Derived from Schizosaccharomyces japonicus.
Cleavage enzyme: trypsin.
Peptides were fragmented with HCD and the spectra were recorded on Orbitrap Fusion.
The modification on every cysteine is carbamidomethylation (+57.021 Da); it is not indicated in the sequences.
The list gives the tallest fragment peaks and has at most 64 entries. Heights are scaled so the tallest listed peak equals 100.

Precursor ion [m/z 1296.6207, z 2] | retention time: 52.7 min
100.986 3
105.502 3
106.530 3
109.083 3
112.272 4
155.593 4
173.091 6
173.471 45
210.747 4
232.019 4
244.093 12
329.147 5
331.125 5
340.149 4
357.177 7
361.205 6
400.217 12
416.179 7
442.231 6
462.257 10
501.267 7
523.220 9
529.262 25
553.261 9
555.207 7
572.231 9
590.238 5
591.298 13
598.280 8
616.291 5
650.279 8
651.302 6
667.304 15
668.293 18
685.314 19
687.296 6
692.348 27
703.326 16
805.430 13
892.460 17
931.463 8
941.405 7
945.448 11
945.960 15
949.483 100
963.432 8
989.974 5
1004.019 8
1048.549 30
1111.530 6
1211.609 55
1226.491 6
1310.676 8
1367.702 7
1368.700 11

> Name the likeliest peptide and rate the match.
TAINESSPYFDGVYVGSLTETDVK (confidence 99%)

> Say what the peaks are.
173.09 -> b2+, 244.09 -> internal NE, 331.13 -> internal NES, 357.18 -> internal INE, 361.21 -> y3+, 400.22 -> b4+, 462.26 -> y4+, 501.27 -> a5+, 523.22 -> internal PYFD, 529.26 -> b5+, 591.30 -> y5+, 598.28 -> b6-H2O+, 616.29 -> b6+, 685.31 -> b7-H2O+, 692.35 -> y6+, 703.33 -> b7+, 805.43 -> y7+, 892.46 -> y8+, 931.46 -> y9-H2O+, 945.45 -> y17++, 949.48 -> y9+, 963.43 -> b9+, 1048.55 -> y10+, 1211.61 -> y11+, 1310.68 -> y12+, 1367.70 -> y13+, 1368.70 -> y13+ isotope

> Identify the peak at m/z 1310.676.
Ion y12+ is the peak at m/z 1310.676: the last 12 residues (VYVGSLTETDVK), charge 1+.

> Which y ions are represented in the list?
y3, y4, y5, y6, y7, y8, y9, y10, y11, y12, y13 and y17.

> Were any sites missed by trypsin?
None.